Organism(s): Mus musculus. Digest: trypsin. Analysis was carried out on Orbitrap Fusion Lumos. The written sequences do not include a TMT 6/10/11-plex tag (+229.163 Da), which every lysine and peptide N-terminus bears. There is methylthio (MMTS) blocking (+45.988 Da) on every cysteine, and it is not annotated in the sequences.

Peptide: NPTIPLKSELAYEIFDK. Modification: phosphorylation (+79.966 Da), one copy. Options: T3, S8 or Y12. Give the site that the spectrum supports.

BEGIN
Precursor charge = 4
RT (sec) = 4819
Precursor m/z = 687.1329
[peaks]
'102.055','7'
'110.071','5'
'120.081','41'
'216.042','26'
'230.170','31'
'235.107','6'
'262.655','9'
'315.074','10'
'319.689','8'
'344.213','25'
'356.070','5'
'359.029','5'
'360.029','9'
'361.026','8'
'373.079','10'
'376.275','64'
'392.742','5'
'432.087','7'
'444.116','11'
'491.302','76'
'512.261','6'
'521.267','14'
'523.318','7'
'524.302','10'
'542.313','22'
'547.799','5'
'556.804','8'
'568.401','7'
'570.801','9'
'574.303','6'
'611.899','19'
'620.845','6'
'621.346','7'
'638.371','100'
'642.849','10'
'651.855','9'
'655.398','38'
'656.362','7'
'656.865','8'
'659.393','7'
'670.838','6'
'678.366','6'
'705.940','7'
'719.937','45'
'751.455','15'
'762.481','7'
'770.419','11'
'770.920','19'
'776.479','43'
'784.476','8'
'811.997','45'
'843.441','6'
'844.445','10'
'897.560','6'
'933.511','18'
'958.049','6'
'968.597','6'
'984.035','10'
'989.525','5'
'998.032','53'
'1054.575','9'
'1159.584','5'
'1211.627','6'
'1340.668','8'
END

Modification at Y12 explains b9^2 at 719.937, b10^2 at 776.479 and b11^2 at 811.997; modification at S8 does not. Looking at b9^2 at 719.937, b10^2 at 776.479 and b11^2 at 811.997, the match is with Y12, not with T3. Y12 carries the modification: NPTIPLKSELAY[Phospho]EIFDK.

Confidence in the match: almost certain
Explained peaks:
* 638.371 = y3
* 491.302 = y2
* 376.275 = y1
* 998.032 = b13^2
* 811.997 = b11^2
* 719.937 = b9^2
* 776.479 = b10^2
* 120.081 = Imm-F
* 655.398 = b4
* 230.170 = tag ion
* 216.042 = Imm-Y(ph)
* 344.213 = b1
* 542.313 = b3
* 611.899 = b7^2
* 933.511 = b12^2
* 751.455 = y4
* 444.116 = int(AY[Phospho]E)
* 315.074 = int(AY[Phospho])
* 373.079 = int(Y[Phospho]E)
* 524.302 = b3-H2O
* 1054.575 = b14^2
* 319.689 = y3^2
* 784.476 = int(PLKSE)
* 102.055 = Imm-E
* 621.346 = y3-NH3
* 568.401 = int(PLK)
* 897.560 = int(PLKSEL)
* 989.525 = b13-NH3^2